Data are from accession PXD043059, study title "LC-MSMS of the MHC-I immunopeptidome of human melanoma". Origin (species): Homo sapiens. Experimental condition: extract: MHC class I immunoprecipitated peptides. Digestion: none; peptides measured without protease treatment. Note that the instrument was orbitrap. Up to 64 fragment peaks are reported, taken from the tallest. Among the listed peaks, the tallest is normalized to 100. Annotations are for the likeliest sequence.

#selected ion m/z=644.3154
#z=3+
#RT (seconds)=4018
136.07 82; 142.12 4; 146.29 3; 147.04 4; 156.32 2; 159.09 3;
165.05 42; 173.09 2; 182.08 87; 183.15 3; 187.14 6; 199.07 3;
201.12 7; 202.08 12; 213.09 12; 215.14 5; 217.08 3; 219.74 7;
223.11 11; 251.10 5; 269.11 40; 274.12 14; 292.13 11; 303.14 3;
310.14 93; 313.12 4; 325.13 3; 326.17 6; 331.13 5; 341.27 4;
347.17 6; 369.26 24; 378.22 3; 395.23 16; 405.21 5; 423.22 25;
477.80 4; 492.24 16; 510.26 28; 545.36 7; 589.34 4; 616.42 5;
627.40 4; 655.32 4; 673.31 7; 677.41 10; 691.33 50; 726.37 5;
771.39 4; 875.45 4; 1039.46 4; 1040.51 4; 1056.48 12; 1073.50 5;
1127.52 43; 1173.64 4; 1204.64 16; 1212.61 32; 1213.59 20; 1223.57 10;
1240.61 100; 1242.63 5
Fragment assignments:
182.08: y1
269.11: y2
691.33: y6
875.45: y8
202.08: b2
331.13: b3
1056.48: b11
1127.52: b12
1240.61: b13
251.10: y2-H2O
673.31: y6-H2O
1213.59: y12-H2O
313.12: b3-H2O
1039.46: b11-NH3
1223.57: b13-NH3
1212.61: a13
199.07: internal SE-H2O
201.12: internal LS
213.09: internal PD
217.08: internal SE
310.14: internal PPD
326.17: internal PDL
423.22: internal LPPD
510.26: internal PPDLS
Top hit: NSEAARAANNGALPPDLSY
Assignment confidence: 90%
PTMs: none
Calculated mass: 1929.9181 Da
Precursor error: +3.3 ppm
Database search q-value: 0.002
Measured neutral mass: 1929.924 Da
Stretches of unproven order: N1-S2, A4-G11, P14-L17